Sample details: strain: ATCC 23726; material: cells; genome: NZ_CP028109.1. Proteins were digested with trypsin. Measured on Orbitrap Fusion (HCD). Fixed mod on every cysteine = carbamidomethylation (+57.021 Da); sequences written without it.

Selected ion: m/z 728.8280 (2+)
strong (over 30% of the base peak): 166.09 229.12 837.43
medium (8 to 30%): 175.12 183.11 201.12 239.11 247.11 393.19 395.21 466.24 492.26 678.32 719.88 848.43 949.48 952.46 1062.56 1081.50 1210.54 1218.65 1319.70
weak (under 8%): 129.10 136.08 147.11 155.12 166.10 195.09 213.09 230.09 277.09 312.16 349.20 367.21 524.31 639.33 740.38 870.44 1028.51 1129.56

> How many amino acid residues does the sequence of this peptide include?
12 amino acid residues.

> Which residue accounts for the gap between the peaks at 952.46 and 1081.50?
The residue matching the gap of 129.04 is glutamate (E), residue mass 129.04.

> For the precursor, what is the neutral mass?
Mass (neutral) 1455.641 Da, computed as (m/z − 1.00728) × 2.

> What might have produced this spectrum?
VM[Oxidation]EEDPTFVMSR
Probability correct: 99%
Runners-up: none

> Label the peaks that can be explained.
m/z 175.12: y1+
m/z 183.11: b2-CH4SO+
m/z 247.11: b2+
m/z 312.16: b3-CH4SO+
m/z 393.19: y3+
m/z 492.26: y4+
m/z 639.33: y5+
m/z 740.38: y6+
m/z 837.43: y7+
m/z 952.46: y8+
m/z 1081.50: y9+
m/z 1210.54: y10+